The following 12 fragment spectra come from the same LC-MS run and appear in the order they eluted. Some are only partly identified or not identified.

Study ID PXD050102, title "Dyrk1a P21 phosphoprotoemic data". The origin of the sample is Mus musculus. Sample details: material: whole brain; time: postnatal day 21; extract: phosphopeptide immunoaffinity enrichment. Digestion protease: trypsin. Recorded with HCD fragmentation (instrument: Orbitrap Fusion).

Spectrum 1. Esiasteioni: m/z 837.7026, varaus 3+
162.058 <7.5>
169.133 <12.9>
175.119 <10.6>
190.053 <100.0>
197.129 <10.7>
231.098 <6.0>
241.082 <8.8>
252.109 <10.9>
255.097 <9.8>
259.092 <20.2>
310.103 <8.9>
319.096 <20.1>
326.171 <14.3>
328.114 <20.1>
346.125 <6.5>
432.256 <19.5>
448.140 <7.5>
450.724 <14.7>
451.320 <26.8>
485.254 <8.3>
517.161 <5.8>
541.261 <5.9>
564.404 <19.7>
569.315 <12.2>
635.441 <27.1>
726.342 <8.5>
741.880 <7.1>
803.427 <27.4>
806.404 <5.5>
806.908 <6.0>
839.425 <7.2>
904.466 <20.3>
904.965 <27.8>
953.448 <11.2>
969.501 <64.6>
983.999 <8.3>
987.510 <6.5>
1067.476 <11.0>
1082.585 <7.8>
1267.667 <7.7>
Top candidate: [Acetyl]-M[Oxidation]EESAPVESQGQLPS[Phospho]PHHGSLR
Confidence: 99%
Other candidates: n/a
Species: Mus musculus
Precursor neutral mass: 2510.086 Da
What each peak is:
162.058  a1
169.133  internal PV-CO
175.119  y1
190.053  b1
197.129  internal PV
231.098  internal EE-CO
241.082  internal EE-H2O
255.097  b2-CH4SO
259.092  internal EE
319.096  b2
326.171  internal PVE
328.114  internal EES-H2O
346.125  internal EES
432.256  y4
448.140  b3
485.254  y9-H3PO4++
517.161  b4-H2O
541.261  internal PVESQ
569.315  y5
741.880  y14-H3PO4++
803.427  y7
806.404  y15-H3PO4++
806.908  y15-H3PO4++ isotope
904.466  y17-H3PO4++
904.965  y17-H3PO4++ isotope
953.448  y17++
969.501  y9-H3PO4
1067.476  y9
1082.585  y10-H3PO4
1267.667  y12-H3PO4

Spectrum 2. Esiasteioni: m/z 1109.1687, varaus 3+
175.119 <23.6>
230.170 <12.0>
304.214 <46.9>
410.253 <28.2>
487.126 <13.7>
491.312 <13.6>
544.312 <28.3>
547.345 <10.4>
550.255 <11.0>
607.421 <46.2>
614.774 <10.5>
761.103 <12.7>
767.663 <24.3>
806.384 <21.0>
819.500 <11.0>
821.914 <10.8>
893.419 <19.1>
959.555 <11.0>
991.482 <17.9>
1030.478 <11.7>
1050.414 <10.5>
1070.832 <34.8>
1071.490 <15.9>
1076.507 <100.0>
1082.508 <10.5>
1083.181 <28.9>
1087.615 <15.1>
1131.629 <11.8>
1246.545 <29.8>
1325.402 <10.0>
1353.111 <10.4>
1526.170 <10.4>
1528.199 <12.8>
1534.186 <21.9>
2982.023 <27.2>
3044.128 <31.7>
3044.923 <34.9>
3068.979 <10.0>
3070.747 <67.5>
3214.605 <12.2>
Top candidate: [TMTpro]-ENEESHSEPQDEFYDQAS[Phospho]PDK[TMTpro]R
Confidence: 90%
Other candidates: n/a
Species: Mus musculus
Precursor neutral mass: 3324.484 Da
What each peak is:
175.119  y1
304.214  y2++
410.253  y4++
544.312  y7-H3PO4++
550.255  b7-H2O++
607.421  y2
614.774  b8-H2O++
806.384  b4
819.500  y4
893.419  b5
959.555  y6-H3PO4
991.482  y14-H3PO4++
1030.478  b6
1076.507  precursor-H3PO4+++
1087.615  y7-H3PO4
1246.545  b8

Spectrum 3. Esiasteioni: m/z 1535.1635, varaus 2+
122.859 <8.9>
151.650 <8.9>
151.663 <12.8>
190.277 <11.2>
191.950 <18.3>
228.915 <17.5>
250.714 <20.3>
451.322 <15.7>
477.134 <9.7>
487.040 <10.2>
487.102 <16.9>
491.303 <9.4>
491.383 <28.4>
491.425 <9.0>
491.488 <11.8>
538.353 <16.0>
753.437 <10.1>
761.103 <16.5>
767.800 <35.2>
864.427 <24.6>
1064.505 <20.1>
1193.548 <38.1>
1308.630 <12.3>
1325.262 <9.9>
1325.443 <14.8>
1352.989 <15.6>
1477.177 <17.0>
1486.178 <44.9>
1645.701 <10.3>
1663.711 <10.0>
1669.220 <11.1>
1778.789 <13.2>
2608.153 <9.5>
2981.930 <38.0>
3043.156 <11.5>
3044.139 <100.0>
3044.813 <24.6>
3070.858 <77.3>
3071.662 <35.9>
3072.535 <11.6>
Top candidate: [TMTpro]-AETEEAEEPEEDGEDNAS[Phospho]GSASK[TMTpro]
Confidence: 85%
Other candidates: [TMTpro]-AETEEAEEPEEDGEDNASGS[Phospho]ASK[TMTpro] 5%
Species: Mus musculus
Precursor neutral mass: 3068.312 Da
What each peak is (top candidate):
451.322  y1
538.353  y2
753.437  y5
864.427  b5
1064.505  b7
1193.548  b8
1308.630  y11-H3PO4
1486.178  precursor-H3PO4++
1645.701  b12-H2O
1663.711  b12
1778.789  y15-H3PO4

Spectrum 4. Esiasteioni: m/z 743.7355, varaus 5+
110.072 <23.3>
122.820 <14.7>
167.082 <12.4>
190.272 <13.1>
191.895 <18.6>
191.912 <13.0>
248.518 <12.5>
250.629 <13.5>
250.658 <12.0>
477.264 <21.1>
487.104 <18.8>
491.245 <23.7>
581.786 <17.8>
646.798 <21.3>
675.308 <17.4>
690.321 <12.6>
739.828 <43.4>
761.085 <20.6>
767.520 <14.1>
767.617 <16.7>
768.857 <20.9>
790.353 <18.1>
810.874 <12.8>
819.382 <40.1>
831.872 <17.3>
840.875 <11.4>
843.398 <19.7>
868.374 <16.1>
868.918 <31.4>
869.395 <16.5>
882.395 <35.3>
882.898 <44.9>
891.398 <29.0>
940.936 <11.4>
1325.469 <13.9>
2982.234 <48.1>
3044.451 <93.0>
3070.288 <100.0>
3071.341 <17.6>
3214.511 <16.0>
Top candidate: [TMTpro]-GDERDDNWGETTTVVTGTSEHS[Phospho]ISHDDLTR
Confidence: 80%
Other candidates: n/a
Precursor neutral mass: 3713.641 Da
What each peak is:
110.072  H immonium
477.264  b2
581.786  y10-H3PO4++
646.798  b8++
675.308  b9++
739.828  b10++
768.857  y14-H3PO4++
790.353  b11++
819.382  y15-H3PO4++
831.872  b12-H2O++
840.875  b12++
843.398  y7
868.374  y15++
868.918  y16-H3PO4++
882.395  b13-H2O++
882.898  b13-H2O++ isotope
891.398  b13++
940.936  b14++

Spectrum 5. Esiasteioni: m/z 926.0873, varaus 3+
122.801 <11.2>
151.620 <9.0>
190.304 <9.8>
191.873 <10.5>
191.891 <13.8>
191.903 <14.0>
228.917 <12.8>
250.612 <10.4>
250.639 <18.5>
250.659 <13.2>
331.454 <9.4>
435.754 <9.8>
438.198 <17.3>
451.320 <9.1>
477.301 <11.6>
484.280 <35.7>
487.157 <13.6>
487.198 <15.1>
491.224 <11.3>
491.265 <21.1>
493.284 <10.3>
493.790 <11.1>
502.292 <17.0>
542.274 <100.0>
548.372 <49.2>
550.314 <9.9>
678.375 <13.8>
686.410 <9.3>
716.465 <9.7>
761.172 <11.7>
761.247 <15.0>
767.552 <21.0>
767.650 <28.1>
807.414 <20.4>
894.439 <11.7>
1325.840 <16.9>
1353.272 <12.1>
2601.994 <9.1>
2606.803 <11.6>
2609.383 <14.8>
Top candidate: [TMTpro]-SASQESTLSDDST[Phospho]PPSSS[Phospho]PK[TMTpro]
Confidence: 20%
Other candidates: [TMTpro]-SASQEST[Phospho]LSDDSTPPSSS[Phospho]PK[TMTpro] 15%; [TMTpro]-SASQESTLS[Phospho]DDSTPPSSS[Phospho]PK[TMTpro] 10%; [TMTpro]-SASQESTLSDDS[Phospho]TPPSSS[Phospho]PK[TMTpro] 10%
Precursor neutral mass: 2775.240 Da
What each peak is (top candidate):
451.320  y1
493.284  y7-H3PO4++
493.790  y7-H3PO4++ isotope
542.274  y7++
548.372  y2
550.314  b3
678.375  b4
807.414  b5
894.439  b6

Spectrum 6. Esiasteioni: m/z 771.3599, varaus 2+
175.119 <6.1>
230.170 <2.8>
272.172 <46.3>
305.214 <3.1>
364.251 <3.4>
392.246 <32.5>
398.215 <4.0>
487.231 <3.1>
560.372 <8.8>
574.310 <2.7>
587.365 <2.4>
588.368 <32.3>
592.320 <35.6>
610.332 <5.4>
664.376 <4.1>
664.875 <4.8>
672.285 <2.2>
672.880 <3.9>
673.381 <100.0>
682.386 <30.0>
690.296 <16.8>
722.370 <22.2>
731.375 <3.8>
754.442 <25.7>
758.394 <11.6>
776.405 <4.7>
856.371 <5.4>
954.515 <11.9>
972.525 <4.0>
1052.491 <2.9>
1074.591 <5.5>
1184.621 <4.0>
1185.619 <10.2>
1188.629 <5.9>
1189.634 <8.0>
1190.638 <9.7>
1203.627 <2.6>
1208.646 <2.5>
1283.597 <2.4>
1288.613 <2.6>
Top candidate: [TMTpro]-SPVPS[Phospho]PPGS[Phospho]PR
Confidence: 99%
Other candidates: n/a
Species: Mus musculus
Precursor neutral mass: 1540.705 Da
What each peak is:
175.119  y1
272.172  y2
305.214  whole tag
364.251  a1
392.246  b1
398.215  y4-H3PO4
560.372  a3
588.368  b3
592.320  y6-H3PO4
672.285  y6-H2O
690.296  y6
722.370  precursor-H3PO4++
754.442  b5-H3PO4
856.371  y8-H3PO4
1052.491  y10-H3PO4

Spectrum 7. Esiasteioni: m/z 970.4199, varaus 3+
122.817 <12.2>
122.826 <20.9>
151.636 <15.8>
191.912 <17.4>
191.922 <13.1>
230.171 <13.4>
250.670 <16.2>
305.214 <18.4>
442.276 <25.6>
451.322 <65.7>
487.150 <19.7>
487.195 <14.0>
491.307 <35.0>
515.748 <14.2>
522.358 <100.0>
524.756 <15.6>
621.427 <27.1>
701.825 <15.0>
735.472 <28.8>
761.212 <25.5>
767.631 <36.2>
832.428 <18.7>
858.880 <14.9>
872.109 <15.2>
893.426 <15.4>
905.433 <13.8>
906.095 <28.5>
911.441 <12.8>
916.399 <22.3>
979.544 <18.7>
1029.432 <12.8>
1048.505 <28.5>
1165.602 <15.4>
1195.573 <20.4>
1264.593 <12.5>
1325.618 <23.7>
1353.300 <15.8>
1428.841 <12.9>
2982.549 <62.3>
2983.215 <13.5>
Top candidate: [TMTpro]-HFQDSEFSS[Phospho]S[Phospho]QGEDENVAK[TMTpro]
Confidence: 40%
Other candidates: [TMTpro]-HFQDSEFS[Phospho]S[Phospho]SQGEDENVAK[TMTpro] 30%; [TMTpro]-HFQDSEFS[Phospho]SS[Phospho]QGEDENVAK[TMTpro] 30%
Species: Mus musculus
Precursor neutral mass: 2908.238 Da
What each peak is (top candidate):
305.214  whole tag
442.276  b1
451.322  y1
515.748  b6-H2O++
522.358  y2
524.756  b6++
621.427  y3
735.472  y4
832.428  b4
979.544  y6
1048.505  b6
1165.602  y8
1195.573  b7
1264.593  b8-H2O

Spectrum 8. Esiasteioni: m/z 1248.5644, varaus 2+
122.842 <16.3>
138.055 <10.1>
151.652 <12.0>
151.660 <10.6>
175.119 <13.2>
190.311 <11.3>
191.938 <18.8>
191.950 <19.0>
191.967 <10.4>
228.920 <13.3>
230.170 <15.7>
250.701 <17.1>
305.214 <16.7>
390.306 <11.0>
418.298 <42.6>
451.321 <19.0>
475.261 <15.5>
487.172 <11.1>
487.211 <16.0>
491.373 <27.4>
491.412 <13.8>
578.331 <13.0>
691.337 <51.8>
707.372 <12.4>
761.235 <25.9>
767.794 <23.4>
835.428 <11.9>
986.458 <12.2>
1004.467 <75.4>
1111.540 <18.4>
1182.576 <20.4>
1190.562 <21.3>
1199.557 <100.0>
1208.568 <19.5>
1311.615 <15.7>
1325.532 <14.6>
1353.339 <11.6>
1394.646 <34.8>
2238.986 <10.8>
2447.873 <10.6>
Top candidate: [TMTpro]-IC[Carbamidomethyl]EQFEAET[Phospho]PTDSEATQR
Confidence: 90%
Other candidates: n/a
Species: Mus musculus
Precursor neutral mass: 2495.114 Da
What each peak is:
175.119  y1
305.214  whole tag
390.306  a1
418.298  b1
475.261  y4
578.331  b2
691.337  y6
707.372  b3
835.428  b4
986.458  y9-H2O
1004.467  y9
1111.540  b6
1182.576  b7
1199.557  precursor-H3PO4++
1311.615  b8
1394.646  b9-H3PO4

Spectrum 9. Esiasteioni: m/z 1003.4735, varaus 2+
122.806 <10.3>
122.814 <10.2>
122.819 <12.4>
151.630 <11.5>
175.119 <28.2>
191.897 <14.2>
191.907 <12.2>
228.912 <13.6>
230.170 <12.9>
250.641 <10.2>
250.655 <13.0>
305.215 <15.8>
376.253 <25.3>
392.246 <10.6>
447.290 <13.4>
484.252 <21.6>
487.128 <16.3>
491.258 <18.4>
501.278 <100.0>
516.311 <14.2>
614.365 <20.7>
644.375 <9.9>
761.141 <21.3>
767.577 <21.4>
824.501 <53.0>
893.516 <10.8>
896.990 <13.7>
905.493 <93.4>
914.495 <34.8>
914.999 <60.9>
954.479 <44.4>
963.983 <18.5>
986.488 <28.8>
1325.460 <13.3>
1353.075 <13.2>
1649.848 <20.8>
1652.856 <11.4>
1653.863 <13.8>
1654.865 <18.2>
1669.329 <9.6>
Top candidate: [TMTpro]-AAS[Phospho]QGSES[Phospho]PLLPTQR
Confidence: 95%
Other candidates: n/a
Species: Mus musculus
Precursor neutral mass: 2004.932 Da
What each peak is:
175.119  y1
305.215  whole tag
376.253  b1
447.290  b2
484.252  y4-NH3
501.278  y4
516.311  b3-H3PO4
614.365  y5
644.375  b4-H3PO4
824.501  y7
893.516  y8-H3PO4
954.479  precursor-H3PO4++

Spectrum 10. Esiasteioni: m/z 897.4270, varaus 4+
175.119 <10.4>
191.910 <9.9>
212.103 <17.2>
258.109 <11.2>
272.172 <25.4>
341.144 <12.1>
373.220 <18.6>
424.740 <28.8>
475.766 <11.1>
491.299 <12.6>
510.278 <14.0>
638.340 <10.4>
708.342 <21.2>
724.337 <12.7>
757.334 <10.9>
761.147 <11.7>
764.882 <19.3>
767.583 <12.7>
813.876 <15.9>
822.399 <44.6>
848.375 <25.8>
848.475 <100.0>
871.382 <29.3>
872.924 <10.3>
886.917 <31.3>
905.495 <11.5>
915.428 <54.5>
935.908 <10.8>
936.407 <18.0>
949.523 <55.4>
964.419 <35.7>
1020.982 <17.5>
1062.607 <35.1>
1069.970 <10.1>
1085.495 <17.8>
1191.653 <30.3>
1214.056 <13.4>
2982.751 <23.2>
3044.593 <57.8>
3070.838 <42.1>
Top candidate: [TMTpro]-YS[Phospho]EERESTFLDEGPNEQEITPLQHTPR
Confidence: 55%
Other candidates: [TMTpro]-YSEERES[Phospho]TFLDEGPNEQEITPLQHTPR 30%; [TMTpro]-YSEEREST[Phospho]FLDEGPNEQEITPLQHTPR 10%
Species: Mus musculus
Precursor neutral mass: 3585.679 Da
What each peak is (top candidate):
175.119  y1
212.103  internal PN
258.109  internal EQ
272.172  y2
341.144  internal PNE
373.220  y3
424.740  y7++
510.278  y4
638.340  y5
708.342  b9-H3PO4++
757.334  b9++
764.882  b10-H3PO4++
813.876  b10++
822.399  b11-H3PO4++
848.475  y7
871.382  b11++
872.924  precursor-H3PO4++++
886.917  b12-H3PO4++
915.428  b13-H3PO4++
935.908  b12++
936.407  b12++ isotope
949.523  y8
964.419  b13++
1020.982  b15-H3PO4++
1062.607  y9
1069.970  b15++
1085.495  b16-H3PO4++
1191.653  y10
1214.056  b18-H3PO4++

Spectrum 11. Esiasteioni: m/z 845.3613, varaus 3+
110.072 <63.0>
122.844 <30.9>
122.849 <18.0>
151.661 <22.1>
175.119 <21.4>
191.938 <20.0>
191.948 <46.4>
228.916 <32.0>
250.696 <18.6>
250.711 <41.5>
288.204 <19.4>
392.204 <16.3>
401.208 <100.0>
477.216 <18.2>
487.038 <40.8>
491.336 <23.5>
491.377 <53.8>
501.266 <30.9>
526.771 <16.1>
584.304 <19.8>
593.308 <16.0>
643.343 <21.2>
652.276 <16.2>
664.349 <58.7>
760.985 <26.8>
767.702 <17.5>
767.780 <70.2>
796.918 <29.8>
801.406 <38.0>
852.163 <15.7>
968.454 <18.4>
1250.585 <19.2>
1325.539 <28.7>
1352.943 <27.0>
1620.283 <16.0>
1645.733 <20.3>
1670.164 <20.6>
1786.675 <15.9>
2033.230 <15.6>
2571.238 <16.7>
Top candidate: [TMTpro]-ETEHISS[Phospho]PWGESS[Phospho]PEELR
Confidence: 50%
Other candidates: [TMTpro]-ETEHISSPWGES[Phospho]S[Phospho]PEELR 20%; [TMTpro]-ETEHISS[Phospho]PWGES[Phospho]SPEELR 15%
Species: Mus musculus
Precursor neutral mass: 2533.062 Da
What each peak is (top candidate):
110.072  H immonium
175.119  y1
288.204  y2
392.204  b4-H2O++
401.208  b4++
501.266  b6++
584.304  b8-H3PO4++
643.343  y5
664.349  b3
801.406  b4

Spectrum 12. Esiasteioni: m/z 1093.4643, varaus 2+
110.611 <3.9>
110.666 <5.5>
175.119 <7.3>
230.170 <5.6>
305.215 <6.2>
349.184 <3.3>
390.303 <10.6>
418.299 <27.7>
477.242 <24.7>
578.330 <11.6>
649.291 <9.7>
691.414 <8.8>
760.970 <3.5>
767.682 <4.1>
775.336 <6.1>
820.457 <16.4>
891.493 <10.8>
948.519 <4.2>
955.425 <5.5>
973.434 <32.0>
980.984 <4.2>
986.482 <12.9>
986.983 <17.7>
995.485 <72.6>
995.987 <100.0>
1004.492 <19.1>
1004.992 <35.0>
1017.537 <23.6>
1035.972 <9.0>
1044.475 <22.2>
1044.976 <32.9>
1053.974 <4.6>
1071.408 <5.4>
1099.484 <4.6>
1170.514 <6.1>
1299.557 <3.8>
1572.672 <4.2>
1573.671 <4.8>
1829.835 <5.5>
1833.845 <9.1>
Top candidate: [TMTpro]-IC[Carbamidomethyl]LEAGS[Phospho]PTGS[Phospho]GDQSSR
Confidence: 95%
Other candidates: n/a
Species: Mus musculus
Precursor neutral mass: 2184.914 Da
What each peak is:
175.119  y1
305.215  whole tag
349.184  y3
390.303  a1
418.299  b1
477.242  y4
578.330  b2
649.291  y6
691.414  b3
775.336  y8-H3PO4
820.457  b4
891.493  b5
948.519  b6
973.434  y10-H3PO4
1017.537  b7-H3PO4
1044.475  precursor-H3PO4++
1044.976  precursor-H3PO4++ isotope
1071.408  y10